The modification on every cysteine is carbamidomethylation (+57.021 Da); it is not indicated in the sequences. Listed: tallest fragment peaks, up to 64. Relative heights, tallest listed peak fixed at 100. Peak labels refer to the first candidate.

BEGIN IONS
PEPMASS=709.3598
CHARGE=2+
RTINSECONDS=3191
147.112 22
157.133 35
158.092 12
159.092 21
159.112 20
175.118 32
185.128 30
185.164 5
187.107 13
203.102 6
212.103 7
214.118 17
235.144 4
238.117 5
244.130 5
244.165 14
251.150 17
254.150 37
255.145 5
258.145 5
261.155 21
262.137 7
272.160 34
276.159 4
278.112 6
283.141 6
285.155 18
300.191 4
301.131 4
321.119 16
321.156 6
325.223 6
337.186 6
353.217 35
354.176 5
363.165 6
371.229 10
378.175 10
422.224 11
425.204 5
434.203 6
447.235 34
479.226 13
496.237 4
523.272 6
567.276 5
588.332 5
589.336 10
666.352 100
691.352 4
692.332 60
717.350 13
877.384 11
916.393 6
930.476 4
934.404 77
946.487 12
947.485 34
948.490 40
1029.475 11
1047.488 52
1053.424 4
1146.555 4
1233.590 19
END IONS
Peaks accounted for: y1 147.112, a2 157.133, int(SV-CO) 159.112, b2 185.128, int(SV) 187.107, a3 244.165, b3-H2O 254.150, b3 272.160, int(LSV) 300.191, b4-H2O 353.217, b4 371.229, y4 422.224, y5 523.272, y7 717.350, y8 877.384, y9-H2O 916.393, y9 934.404, y10-H2O 1029.475, y10 1047.488, y11 1146.555, y12 1233.590
Suggested sequence: ALSVLGCGHTSSTK
Est. probability: 99%
Other candidates: none
Modifications: only the fixed ones | Theoretical neutral mass: 1416.7031 Da | Mass error: +1.4 ppm | Intensity explained: 43% | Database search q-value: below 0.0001 | Protein match: E3 ubiquitin-protein ligase UBR4 (UBR4, Q5T4S7) | Residues: 3858-3871 | Protein's organism: Homo sapiens | Observed mass: 1416.705 Da | Order not shown by the fragments: A1-L2, G8-H9, S11-T13

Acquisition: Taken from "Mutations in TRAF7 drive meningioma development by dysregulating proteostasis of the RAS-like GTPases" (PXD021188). The sample analysed here came from Homo sapiens. Protease: trypsin. The spectra were recorded on Q Exactive HF.